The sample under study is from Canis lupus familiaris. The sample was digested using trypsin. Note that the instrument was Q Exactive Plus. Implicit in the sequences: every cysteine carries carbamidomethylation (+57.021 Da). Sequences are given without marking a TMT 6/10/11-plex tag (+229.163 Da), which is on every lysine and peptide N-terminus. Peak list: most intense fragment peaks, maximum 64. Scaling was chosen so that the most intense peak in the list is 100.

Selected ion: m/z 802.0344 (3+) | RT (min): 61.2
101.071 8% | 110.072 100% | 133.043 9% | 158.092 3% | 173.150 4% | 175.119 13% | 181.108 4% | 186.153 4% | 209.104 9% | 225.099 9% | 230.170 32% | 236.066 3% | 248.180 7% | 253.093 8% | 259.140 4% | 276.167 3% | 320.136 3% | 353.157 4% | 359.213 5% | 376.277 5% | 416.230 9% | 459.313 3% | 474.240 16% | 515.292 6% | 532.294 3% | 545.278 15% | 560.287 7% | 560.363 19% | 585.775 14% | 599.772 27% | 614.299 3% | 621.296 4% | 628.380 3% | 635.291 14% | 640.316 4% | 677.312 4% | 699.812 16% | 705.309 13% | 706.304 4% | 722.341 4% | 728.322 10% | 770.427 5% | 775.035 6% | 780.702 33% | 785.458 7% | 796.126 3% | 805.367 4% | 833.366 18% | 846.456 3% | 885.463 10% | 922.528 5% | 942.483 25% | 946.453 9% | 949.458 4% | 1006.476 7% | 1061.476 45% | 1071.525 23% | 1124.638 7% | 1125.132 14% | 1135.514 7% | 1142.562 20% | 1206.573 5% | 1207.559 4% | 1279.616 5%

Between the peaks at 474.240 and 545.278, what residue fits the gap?
The spacing comes out at 71.038. That corresponds to alanine (A), residue mass 71.037.

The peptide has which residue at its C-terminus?
R, that is, arginine.

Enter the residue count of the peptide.
Number of residues: 19.

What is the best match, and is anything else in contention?
EDACQLDHAEGPCLGM(ox)VTR
Confidence in the match: 99%

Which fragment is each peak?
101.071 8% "immonium Q" | 110.072 100% "immonium H" | 133.043 9% "immonium C(cam)" | 158.092 3% "y1-NH3" | 173.150 4% "unknown" | 175.119 13% "y1" | 181.108 4% "int(HA-CO)" | 186.153 4% "unknown" | 209.104 9% "int(HA)" | 225.099 9% "int(DH-CO)" | 230.170 32% "whole tag" | 236.066 3% "unknown" | 248.180 7% "unknown" | 253.093 8% "int(DH)" | 259.140 4% "y2-NH3" | 276.167 3% "y2" | 320.136 3% "unknown" | 353.157 4% "unknown" | 359.213 5% "b1" | 376.277 5% "unknown" | 416.230 9% "unknown" | 459.313 3% "unknown" | 474.240 16% "b2" | 515.292 6% "y5-CH4SO" | 532.294 3% "unknown" | 545.278 15% "b3" | 560.287 7% "unknown" | 560.363 19% "unknown" | 585.775 14% "unknown" | 599.772 27% "b8^2" | 614.299 3% "unknown" | 621.296 4% "unknown" | 628.380 3% "y6-CH4SO" | 635.291 14% "b9^2" | 640.316 4% "unknown" | 677.312 4% "a4" | 699.812 16% "b10^2" | 705.309 13% "b4" | 706.304 4% "unknown" | 722.341 4% "unknown" | 728.322 10% "b11^2" | 770.427 5% "unknown" | 775.035 6% "unknown" | 780.702 33% "precursor-CH4SO^3" | 785.458 7% "unknown" | 796.126 3% "unknown" | 805.367 4% "a5" | 833.366 18% "b5" | 846.456 3% "unknown" | 885.463 10% "y8-CH4SO" | 922.528 5% "unknown" | 942.483 25% "y9-CH4SO" | 946.453 9% "b6" | 949.458 4% "y8" | 1006.476 7% "y9" | 1061.476 45% "b7" | 1071.525 23% "y10-CH4SO" | 1124.638 7% "unknown" | 1125.132 14% "unknown" | 1135.514 7% "y10" | 1142.562 20% "y11-CH4SO" | 1206.573 5% "unknown" | 1207.559 4% "unknown" | 1279.616 5% "y12-CH4SO"